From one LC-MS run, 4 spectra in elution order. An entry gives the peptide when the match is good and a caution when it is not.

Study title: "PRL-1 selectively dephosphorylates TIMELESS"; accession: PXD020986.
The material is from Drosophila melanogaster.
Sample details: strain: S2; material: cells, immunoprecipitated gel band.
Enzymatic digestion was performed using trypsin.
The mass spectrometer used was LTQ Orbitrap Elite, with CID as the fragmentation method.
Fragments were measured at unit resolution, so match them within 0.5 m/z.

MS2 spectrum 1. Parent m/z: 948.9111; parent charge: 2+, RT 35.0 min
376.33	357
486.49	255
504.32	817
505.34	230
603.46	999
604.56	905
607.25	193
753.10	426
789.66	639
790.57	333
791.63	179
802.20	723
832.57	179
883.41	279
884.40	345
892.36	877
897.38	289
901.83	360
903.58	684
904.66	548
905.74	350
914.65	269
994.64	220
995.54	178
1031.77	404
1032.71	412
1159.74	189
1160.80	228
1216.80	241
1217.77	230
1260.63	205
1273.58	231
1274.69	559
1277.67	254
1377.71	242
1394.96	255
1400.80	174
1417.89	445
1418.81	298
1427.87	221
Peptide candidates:
  NYN[Deamidated]SGSGGQQNWVQNSR [tentative]
  N[Deamidated]YNSGSGGQQNWVQNSR [doubtful]
  NYNSGSGGQQ[Deamidated]NWVQNSR [doubtful]
  NYNSGSGGQ[Deamidated]QNWVQNSR [doubtful]
Too few site-determining ions to place the modification firmly.
Fragment ions (top candidate): [(376.33, "y3"), (504.32, "y4"), (603.46, "y5"), (789.66, "y6"), (903.58, "y7"), (1031.77, "y8"), (1159.74, "y9"), (1216.80, "y10"), (1273.58, "y11"), (1417.89, "y13"), (753.10, "y14++"), (892.36, "y16++"), (994.64, "b10"), (486.49, "y4-H2O"), (1400.80, "y13-NH3"), (607.25, "b6-NH3"), (1277.67, "b12-NH3"), (505.34, "y4 M+1"), (790.57, "y6 M+1"), (995.54, "b10 M+1"), (1217.77, "y10 M+1"), (1418.81, "y13 M+1")]

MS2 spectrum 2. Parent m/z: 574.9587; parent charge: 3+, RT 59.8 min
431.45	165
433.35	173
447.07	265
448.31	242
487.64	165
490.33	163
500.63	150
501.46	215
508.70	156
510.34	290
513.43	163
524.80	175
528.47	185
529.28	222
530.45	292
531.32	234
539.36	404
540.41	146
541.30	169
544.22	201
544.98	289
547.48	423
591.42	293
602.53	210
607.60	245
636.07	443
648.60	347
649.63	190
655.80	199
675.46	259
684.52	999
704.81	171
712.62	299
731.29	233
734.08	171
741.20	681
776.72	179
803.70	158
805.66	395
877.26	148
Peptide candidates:
  LELPH[Carbamidomethyl]ENELTVSER [doubtful]
  LELPHE[Carbamidomethyl]NELTVSER [doubtful]
  LELPHENE[Carbamidomethyl]LTVSER [doubtful]
  LELPHENELTVSE[Carbamidomethyl]R [doubtful]
Too few site-determining ions to place the modification firmly.
Fragment ions (top candidate): [(490.33, "y4"), (591.42, "y5"), (636.07, "y10++"), (684.52, "y11++"), (741.20, "y12++"), (805.66, "y13++"), (510.34, "b8++")]

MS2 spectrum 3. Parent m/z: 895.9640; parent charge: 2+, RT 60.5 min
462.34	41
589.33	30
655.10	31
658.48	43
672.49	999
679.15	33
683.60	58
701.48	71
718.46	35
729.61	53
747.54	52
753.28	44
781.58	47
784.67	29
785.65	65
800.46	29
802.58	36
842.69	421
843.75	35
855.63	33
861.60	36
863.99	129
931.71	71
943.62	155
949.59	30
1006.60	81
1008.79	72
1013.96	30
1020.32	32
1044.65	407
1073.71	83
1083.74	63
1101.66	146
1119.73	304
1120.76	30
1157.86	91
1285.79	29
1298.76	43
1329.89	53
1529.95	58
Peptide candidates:
  ATFAS[Formyl]QITTGIPIAESR [doubtful]
  [Formyl]-ATFASQITTGIPIAESR [doubtful]
  AT[Formyl]FASQITTGIPIAESR [doubtful]
Too few site-determining ions to place the modification firmly.
Source protein: Period circadian protein (per, P07663)
Protein positions: 284-300
Fragment ions (top candidate): [(462.34, "y4"), (672.49, "y6"), (785.65, "y7"), (842.69, "y8"), (943.62, "y9"), (1044.65, "y10"), (1157.86, "y11"), (1285.79, "y12"), (747.54, "b7"), (949.59, "b9"), (1006.60, "b10"), (1119.73, "b11"), (1329.89, "b13"), (1529.95, "b15"), (729.61, "b7-H2O"), (931.71, "b9-H2O"), (1101.66, "b11-H2O"), (843.75, "y8 M+1"), (1120.76, "b11 M+1")]

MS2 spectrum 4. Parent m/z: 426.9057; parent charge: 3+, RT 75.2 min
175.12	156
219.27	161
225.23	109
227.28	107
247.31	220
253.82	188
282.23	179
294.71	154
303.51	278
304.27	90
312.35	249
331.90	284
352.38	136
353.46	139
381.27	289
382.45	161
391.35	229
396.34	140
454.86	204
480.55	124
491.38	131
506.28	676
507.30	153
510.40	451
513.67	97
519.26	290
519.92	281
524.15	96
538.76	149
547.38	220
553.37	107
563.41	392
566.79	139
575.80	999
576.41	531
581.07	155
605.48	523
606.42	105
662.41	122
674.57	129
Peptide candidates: none found